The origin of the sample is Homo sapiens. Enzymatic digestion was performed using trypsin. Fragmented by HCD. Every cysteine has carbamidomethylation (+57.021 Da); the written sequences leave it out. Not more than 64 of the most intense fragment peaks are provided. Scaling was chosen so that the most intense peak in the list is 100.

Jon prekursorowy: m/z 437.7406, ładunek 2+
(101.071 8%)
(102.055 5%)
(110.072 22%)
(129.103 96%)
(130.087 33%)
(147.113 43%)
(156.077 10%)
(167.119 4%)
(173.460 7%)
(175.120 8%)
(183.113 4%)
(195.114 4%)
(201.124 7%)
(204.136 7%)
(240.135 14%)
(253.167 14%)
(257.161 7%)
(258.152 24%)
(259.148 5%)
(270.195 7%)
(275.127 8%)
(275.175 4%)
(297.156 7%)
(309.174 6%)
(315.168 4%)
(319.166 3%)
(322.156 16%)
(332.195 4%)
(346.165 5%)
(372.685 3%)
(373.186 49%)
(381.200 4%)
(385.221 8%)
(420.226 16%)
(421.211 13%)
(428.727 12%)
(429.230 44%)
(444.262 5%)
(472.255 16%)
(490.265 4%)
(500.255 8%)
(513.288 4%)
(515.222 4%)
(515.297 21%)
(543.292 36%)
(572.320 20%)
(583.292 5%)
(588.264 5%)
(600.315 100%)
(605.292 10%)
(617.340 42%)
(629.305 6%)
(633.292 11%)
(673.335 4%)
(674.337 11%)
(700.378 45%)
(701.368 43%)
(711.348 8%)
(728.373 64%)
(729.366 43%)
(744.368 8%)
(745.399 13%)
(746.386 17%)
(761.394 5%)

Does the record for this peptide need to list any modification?
No, none to report.

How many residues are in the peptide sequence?
It has 8 residues.

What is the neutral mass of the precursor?
First m/z − 1.00728, then × 2: 873.467 Da.

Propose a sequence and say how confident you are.
IRDSAGQK
Match probability: 99%

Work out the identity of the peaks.
147.113 is y1 +K, 275.175 is y2 +Q, 332.195 is y3 +G, 490.265 is y5 +SA, 605.292 is y6 +D, 761.394 is y7 +R, 381.200 is y7²⁺, 270.195 is b2 +IR, 385.221 is b3 +D, 472.255 is b4 +S, 543.292 is b5 +A, 600.315 is b6 +G, 728.373 is b7 +Q, 129.103 is y1-H2O, 130.087 is y1-NH3, 257.161 is y2-H2O, 315.168 is y3-NH3, 588.264 is y6-NH3, 744.368 is y7-NH3, 372.685 is y7-NH3²⁺, 253.167 is b2-NH3, 583.292 is b6-NH3, 711.348 is b7-NH3, 444.262 is a4, 515.297 is a5, 572.320 is a6, 700.378 is a7, 429.230 is precursor-NH3²⁺, 101.071 is Q immonium

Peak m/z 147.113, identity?
It is y1 at m/z 147.113: the last residue (K), charge 1+.

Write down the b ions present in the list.
b2, b3, b4, b5, b6 and b7.

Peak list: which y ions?
y1, y2, y3, y5, y6 and y7.